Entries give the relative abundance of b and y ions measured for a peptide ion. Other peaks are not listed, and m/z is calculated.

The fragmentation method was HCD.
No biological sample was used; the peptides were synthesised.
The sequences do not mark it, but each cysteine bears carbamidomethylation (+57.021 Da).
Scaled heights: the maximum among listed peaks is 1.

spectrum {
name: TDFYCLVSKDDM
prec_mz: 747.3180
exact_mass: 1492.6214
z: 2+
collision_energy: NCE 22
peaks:
150.058:0.253 y1+
217.082:0.284 b2+
265.085:0.230 y2+
364.150:0.500 b3+
380.112:0.112 y3+
508.207:0.259 y4+
527.214:0.165 b4+
557.766:0.024 b9++
565.746:0.019 y9++
595.239:1.000 y5+
615.279:0.159 b10++
639.281:0.300 y10++
672.792:0.708 b11++
687.244:0.150 b5+
694.308:0.495 y6+
800.328:0.249 b6+
807.392:0.277 y7+
899.397:0.368 b7+
967.422:0.618 y8+
986.429:0.085 b8+
1114.524:0.065 b9+
1130.486:0.342 y9+
1229.551:0.184 b10+
1277.554:0.193 y10+
1344.578:0.259 b11+
}

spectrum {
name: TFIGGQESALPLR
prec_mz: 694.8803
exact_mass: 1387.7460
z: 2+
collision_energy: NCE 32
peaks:
175.119:0.274 y1+
249.123:0.852 b2+
362.207:0.068 b3+
385.256:0.402 y3+
498.340:0.099 y4+
656.409:0.278 y6+
785.452:0.230 y7+
913.510:0.114 y8+
970.532:0.275 y9+
1027.553:1.000 y10+
1140.637:0.377 y11+
}

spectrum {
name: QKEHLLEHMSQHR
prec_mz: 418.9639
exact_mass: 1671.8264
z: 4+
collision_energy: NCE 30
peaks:
156.593:0.040 y2++
175.119:0.373 y1+
220.622:0.007 y3++
264.138:0.055 y4++
265.794:0.014 y6+++
312.178:0.248 y2+
329.658:0.192 y5++
384.198:0.012 y9+++
398.188:0.417 y6++
411.873:0.012 b10+++
429.884:0.051 y10+++
440.236:0.287 y3+
462.709:0.141 y7++
472.898:0.012 y11+++
508.270:0.010 b8++
515.597:0.034 y12+++
519.251:0.370 y8++
527.268:1.000 y4+
575.793:0.158 y9++
644.322:0.014 y10++
658.309:0.437 y5+
795.368:0.084 y6+
924.410:0.047 y7+
}

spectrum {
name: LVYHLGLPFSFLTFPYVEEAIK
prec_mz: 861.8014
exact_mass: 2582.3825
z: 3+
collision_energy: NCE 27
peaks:
147.113:0.053 y1+
213.160:0.029 b2+
260.197:0.028 y2+
331.234:0.046 y3+
342.197:0.024 b6++
447.266:0.041 b8++
460.277:0.037 y4+
474.755:0.340 y8++
513.282:0.017 b4+
520.800:0.011 b9++
548.290:0.149 y9++
564.316:0.103 b10++
589.319:0.049 y5+
626.366:0.044 b5+
637.850:0.082 b11++
683.388:0.057 b6+
688.388:0.086 y6+
694.392:0.077 b12++
744.916:0.115 b13++
796.472:0.254 b7+
818.450:0.028 b14++
851.451:0.081 y7+
948.504:1.000 y8+
948.508:1.000 b16++
1040.593:0.066 b9+
1095.572:0.300 y9+
1127.625:0.102 b10+
1196.620:0.333 y10+
1274.693:0.132 b11+
1309.704:0.057 y11+
1387.777:0.044 b12+
1488.825:0.016 b13+
1635.893:0.017 b14+
}

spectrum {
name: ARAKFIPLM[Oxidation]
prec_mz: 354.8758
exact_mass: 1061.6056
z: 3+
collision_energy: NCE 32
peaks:
166.053:1.000 y1+
228.146:0.368 b2+
287.677:0.153 b5++
299.183:0.265 b3+
344.219:0.282 b6++
392.745:0.146 b7++
427.278:0.562 b4+
574.346:0.272 b5+
687.430:0.283 b6+
}

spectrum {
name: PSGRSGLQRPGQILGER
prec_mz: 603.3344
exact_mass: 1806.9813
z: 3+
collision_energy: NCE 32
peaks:
175.119:0.870 y1+
185.092:0.144 b2+
392.209:0.135 b8++
398.215:0.114 b4+
435.246:0.182 y8++
470.260:0.786 b9++
474.267:0.114 y4+
518.786:0.076 b10++
611.326:0.115 b12++
655.352:0.079 b7+
667.868:0.151 b13++
705.894:0.315 y13++
724.410:0.217 b14++
752.921:0.165 b15++
817.442:1.000 b16++
869.484:0.538 y8+
}

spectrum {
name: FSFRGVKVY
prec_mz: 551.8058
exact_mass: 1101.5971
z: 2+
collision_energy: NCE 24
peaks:
182.081:0.121 y1+
281.150:0.156 y2+
409.245:0.030 y3+
411.735:0.147 b7++
434.756:0.011 y7++
461.269:1.000 b8++
478.272:0.016 y8++
538.277:0.018 b4+
694.367:0.091 b6+
822.462:0.302 b7+
868.504:0.013 y7+
921.531:0.048 b8+
955.536:0.013 y8+
}

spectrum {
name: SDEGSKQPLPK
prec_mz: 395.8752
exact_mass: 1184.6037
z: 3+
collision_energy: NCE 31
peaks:
147.113:0.187 y1+
203.066:0.253 b2+
227.655:0.044 y4++
244.166:1.000 y2+
332.109:0.022 b3+
355.732:0.026 y6++
357.250:0.037 y3+
389.130:0.019 b4+
399.248:0.023 y7++
427.758:0.105 y8++
454.302:0.182 y4+
476.162:0.008 b5+
492.280:0.034 y9++
549.793:0.033 y10++
582.361:0.022 y5+
604.257:0.007 b6+
710.456:0.026 y6+
732.316:0.036 b7+
797.488:0.008 y7+
854.509:0.028 y8+
}

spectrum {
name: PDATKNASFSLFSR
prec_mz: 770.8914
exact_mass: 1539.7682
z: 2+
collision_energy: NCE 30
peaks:
175.119:0.104 y1+
213.087:0.230 b2+
262.151:0.083 y2+
284.124:0.333 b3+
385.172:0.276 b4+
409.219:0.082 y3+
513.267:0.172 b5+
522.303:0.047 y4+
578.809:0.155 y10++
609.336:0.124 y5+
627.310:0.085 b6+
629.333:0.138 y11++
664.852:0.377 y12++
698.347:0.086 b7+
722.365:0.201 y13++
756.404:0.188 y6+
785.379:0.042 b8+
843.436:0.340 y7+
914.473:0.516 y8+
932.447:0.022 b9+
1028.516:1.000 y9+
1156.611:0.317 y10+
1257.659:0.158 y11+
1328.696:0.065 y12+
1443.723:0.021 y13+
}

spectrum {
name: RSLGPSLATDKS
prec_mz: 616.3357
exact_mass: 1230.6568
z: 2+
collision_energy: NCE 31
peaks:
106.050:0.005 y1+
234.145:0.290 y2+
299.669:0.008 b6++
349.172:0.112 y3+
356.211:0.037 b7++
357.224:0.069 b3+
391.730:0.050 b8++
414.246:0.074 b4+
442.253:0.039 b9++
450.219:0.128 y4+
499.767:0.006 b10++
511.299:0.025 b5+
521.257:0.091 y5+
563.814:0.054 b11++
598.331:0.279 b6+
634.341:0.021 y6+
711.415:0.403 b7+
721.373:0.006 y7+
782.452:0.567 b8+
818.425:0.015 y8+
875.447:0.022 y9+
883.500:0.421 b9+
988.531:0.012 y10+
998.527:1.000 b10+
1075.563:0.018 y11+
1126.621:0.010 b11+
}